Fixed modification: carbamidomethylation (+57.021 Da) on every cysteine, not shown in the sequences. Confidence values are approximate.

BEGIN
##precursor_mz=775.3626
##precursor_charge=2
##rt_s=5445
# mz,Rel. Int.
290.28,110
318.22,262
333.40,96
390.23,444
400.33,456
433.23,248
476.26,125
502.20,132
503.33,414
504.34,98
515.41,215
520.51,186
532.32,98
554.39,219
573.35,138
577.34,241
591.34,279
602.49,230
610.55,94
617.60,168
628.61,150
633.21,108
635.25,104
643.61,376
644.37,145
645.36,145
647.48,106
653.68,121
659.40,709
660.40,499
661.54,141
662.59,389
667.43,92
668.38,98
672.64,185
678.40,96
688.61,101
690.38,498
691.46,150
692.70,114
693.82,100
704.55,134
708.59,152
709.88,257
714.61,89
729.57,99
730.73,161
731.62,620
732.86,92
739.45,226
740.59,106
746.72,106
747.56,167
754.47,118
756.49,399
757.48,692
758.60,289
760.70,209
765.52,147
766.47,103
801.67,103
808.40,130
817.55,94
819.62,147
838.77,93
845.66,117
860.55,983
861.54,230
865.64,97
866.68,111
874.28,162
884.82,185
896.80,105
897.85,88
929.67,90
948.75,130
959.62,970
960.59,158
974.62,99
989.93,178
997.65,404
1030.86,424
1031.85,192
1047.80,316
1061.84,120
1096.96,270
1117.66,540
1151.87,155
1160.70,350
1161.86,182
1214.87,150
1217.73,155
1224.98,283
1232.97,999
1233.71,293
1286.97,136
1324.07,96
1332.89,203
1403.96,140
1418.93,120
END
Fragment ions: y12 at 1232.97 | y8 at 860.55 | y9 at 959.62 | y7 at 731.62 | y11 at 1117.66 | b6 at 690.38 | y4 at 390.23 | y10 at 1030.86 | y5 at 503.33 | b10 at 1160.70 | b9 at 1047.80 | b5 at 591.34 | b2 at 318.22 | b3 at 433.23 | y8 isotope at 861.54 | y6 at 602.49 | y10 isotope at 1031.85 | b10 isotope at 1161.86 | y9 isotope at 960.59 | b11 at 1217.73 | b6 isotope at 691.46 | b7 at 819.62 | b5-H2O at 573.35 | b4-H2O at 502.20 | y13 at 1418.93 | a2 at 290.28 | y5 isotope at 504.34 | y3 at 333.40
Putative peptide: MWDSAVEEVLGDAK
Match confidence: 99%
Could also be: none in contention
Modified residues: none
Molecular formula: C67H104N16O24S
Calculated mass: 1548.7130 Da
Share of listed intensity explained: 42%
Backbone bonds with an ion: 11 of 13
From protein: Thioredoxin reductase (trxB, Q1DAY1)
Species: Myxococcus xanthus
Measured neutral mass: 1548.711 Da
Specificity: one end was not made by the enzyme

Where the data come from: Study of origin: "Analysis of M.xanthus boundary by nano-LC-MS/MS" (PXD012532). Sample organism: Myxococcus xanthus DK 1622. Colony cells at interaction zone scraped from CTT agar, sonicated in PBS, reduced/alkylated, filter desalted, trypsin in-solution digest, ZipTip C18; nano-LC C18 (Reprosil) 120 min gradient, LTQ Orbitrap Velos Pro, DDA top10 CID. Conditions of this sample: strain: DK1622; material: colony cells from interaction zone; medium: CTT agar (1.5%); pairing: wild type with wild type (non-boundary); genotype: wild type. The peptides result from digestion with trypsin. Note that the data were acquired on LTQ Orbitrap Velos with CID fragmentation. Fragment masses are of low resolution, good to about 0.5 m/z.